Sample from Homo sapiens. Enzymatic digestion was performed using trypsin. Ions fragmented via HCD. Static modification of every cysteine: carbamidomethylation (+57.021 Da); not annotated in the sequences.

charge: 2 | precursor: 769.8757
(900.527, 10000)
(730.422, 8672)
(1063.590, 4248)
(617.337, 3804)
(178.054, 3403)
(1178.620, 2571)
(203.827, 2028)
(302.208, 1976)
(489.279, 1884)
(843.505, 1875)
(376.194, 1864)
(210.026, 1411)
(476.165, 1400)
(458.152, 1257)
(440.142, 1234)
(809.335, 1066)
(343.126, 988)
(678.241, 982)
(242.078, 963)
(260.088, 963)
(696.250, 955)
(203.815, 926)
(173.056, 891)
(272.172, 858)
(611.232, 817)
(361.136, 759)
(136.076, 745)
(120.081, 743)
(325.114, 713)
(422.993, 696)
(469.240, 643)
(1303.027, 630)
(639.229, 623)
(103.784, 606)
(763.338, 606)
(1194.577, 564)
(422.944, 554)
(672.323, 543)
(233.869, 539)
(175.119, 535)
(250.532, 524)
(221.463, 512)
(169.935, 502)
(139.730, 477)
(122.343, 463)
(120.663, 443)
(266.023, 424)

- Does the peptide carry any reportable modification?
  Negative.

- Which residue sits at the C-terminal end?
  It is arginine (R).

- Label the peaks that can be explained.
  900.527 = y(8), 730.422 = y(6), 1063.590 = y(9), 617.337 = y(5), 1178.620 = y(10), 489.279 = y(4), 843.505 = y(7), 376.194 = y(3), 476.165 = b(5), 458.152 = b(5)-18, 809.335 = b(8), 343.126 = b(4)-18, 678.241 = b(7)-18, 242.078 = b(3)-18, 260.088 = b(3), 696.250 = b(7), 173.056 = b(2), 611.232 = a(6), 361.136 = b(4), 136.076 = Imm-Y, 639.229 = b(6), 175.119 = y(1)

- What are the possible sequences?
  {"DGSTDYGILQINSR": "almost certain"}

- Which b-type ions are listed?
  b2, b3, b4, b5, b6, b7 and b8.